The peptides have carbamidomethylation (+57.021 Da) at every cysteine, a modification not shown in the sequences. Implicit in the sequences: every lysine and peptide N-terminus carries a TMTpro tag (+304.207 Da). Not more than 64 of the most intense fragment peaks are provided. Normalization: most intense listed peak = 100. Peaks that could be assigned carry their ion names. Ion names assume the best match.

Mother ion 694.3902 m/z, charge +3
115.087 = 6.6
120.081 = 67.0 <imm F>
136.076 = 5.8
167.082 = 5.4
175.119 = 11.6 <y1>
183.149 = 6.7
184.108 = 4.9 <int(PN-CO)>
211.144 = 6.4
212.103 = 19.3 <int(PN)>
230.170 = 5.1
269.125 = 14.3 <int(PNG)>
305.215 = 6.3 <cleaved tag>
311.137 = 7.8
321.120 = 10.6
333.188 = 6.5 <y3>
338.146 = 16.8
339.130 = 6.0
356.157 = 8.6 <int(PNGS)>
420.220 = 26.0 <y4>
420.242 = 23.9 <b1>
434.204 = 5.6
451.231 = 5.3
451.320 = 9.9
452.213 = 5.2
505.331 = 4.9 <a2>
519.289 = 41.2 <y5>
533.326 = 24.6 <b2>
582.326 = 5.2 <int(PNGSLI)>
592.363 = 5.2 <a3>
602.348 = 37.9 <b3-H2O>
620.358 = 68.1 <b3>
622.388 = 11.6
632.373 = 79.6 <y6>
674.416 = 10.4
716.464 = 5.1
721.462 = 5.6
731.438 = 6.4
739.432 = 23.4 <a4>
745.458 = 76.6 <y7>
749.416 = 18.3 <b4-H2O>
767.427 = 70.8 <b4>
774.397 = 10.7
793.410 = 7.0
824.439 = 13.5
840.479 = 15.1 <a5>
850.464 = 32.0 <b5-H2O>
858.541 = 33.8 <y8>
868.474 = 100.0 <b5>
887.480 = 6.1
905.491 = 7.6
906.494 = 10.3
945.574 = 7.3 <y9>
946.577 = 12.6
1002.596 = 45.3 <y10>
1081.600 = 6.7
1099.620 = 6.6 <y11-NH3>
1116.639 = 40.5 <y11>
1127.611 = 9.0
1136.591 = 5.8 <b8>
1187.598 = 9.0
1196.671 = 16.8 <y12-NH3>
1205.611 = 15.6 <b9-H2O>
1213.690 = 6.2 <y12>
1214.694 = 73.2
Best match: DLSFTPNGSLILVSASR
Assignment confidence: secure
PTMs: only the fixed ones; Explained intensity: 76%; Bonds covered: 15 of 16; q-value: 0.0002

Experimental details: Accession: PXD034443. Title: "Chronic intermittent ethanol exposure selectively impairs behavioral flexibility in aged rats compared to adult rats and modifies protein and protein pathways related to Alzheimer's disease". organism=Rattus norvegicus. The proteins had been digested by trypsin. Tandem mass spectra were obtained on Q Exactive HF.